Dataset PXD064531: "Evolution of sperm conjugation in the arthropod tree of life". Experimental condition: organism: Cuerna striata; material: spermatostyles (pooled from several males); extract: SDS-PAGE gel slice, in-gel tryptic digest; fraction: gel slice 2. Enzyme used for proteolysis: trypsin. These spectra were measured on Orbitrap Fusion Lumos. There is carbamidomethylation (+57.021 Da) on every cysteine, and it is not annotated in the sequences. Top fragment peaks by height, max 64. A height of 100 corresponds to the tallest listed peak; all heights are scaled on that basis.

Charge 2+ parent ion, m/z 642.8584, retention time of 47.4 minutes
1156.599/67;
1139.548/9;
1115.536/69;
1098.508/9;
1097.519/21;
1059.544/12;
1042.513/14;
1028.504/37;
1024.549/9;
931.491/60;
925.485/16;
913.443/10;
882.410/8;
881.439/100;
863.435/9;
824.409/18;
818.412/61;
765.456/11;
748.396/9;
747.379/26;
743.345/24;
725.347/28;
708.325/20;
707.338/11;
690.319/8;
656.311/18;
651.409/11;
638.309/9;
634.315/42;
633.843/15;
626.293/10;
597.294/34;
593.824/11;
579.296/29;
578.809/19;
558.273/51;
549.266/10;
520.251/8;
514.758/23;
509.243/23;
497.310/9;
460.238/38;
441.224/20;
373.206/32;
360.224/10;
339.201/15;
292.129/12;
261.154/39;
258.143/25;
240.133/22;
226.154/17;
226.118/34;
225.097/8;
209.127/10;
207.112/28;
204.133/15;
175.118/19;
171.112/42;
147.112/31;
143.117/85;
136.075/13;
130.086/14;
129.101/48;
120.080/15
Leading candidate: KPQLALNCVGGK
Confidence: confident, 99%
Chemical formula: C55H97N17O16S | Calculated mass: 1283.7020 Da | Explained intensity: 33% | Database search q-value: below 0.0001 | Source protein: Enoyl-[acyl-carrier-protein] reductase, mitochondrial (g.20942, A0A1B6EQ08)
Peak identities:
  129.101 y1-H2O
  130.086 y1-NH3
  147.112 y1
  204.133 y2
  209.127 b2-NH3
  226.154 b2
  261.154 y3
  339.201 int PQL
  360.224 y4
  520.251 y5
  578.809 y11^2
  633.843 precursor-H2O^2
  651.409 b6
  747.379 y7
  765.456 b7
  818.412 y8
  925.485 b8
  931.491 y9
  1024.549 b9
  1042.513 y10-NH3
  1059.544 y10
  1156.599 y11
Likely also present: GISFGVQHSPEK [z=2] - b2 171.112, b3 258.143, y3 373.206, y4 460.238, y5 597.294, y6 725.347, y8 881.439, b9 913.443, y9 1028.504, y10 1115.536